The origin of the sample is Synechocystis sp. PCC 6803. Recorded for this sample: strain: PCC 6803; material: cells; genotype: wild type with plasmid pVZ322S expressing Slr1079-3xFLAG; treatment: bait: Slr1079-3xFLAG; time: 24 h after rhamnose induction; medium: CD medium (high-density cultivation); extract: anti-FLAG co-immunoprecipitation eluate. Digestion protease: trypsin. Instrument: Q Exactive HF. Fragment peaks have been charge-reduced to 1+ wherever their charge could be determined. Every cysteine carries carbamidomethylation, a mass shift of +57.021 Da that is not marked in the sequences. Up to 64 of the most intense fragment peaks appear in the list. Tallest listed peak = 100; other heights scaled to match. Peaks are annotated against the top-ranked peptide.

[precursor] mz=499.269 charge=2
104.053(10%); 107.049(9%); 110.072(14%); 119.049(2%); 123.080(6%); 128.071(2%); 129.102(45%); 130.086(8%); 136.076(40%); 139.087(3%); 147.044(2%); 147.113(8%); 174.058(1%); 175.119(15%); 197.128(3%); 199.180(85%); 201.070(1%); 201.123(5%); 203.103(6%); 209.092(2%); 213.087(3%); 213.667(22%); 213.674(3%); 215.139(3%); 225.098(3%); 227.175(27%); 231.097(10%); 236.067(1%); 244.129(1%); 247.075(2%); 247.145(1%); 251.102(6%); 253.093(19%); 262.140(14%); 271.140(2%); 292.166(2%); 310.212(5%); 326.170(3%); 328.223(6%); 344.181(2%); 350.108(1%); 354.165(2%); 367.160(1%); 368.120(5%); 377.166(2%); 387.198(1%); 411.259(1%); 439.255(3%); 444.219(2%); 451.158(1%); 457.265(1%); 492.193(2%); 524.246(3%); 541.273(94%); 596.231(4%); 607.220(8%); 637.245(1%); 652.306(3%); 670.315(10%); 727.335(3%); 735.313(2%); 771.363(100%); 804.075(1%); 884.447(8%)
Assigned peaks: y1 (175.119), internal-IT-H2O (197.128), a2 (199.180), internal-TE-CO (203.103), internal-PD (213.087), internal-IT (215.139), b2 (227.175), internal-TE (231.097), y5++ (271.140), b3-H2O (310.212), internal-ITE-H2O (326.170), b3 (328.223), internal-ITE (344.181), internal-PGPD (367.160), y3 (387.198), b4-H2O (439.255), y4 (444.219), b4 (457.265), y5-NH3 (524.246), y5 (541.273), y6-H2O (652.306), y6 (670.315), y7 (771.363), y8 (884.447)
Proposed peptides:
1. IITEPGPDR (very strong, 99%)
Modifications: none; Calculated mass: 996.5240 Da; Bonds covered: 7 of 8; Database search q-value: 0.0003; From protein: Bicarbonate transport ATP-binding protein CmpD (cmpD, Q55463); Observed mass: 996.523 Da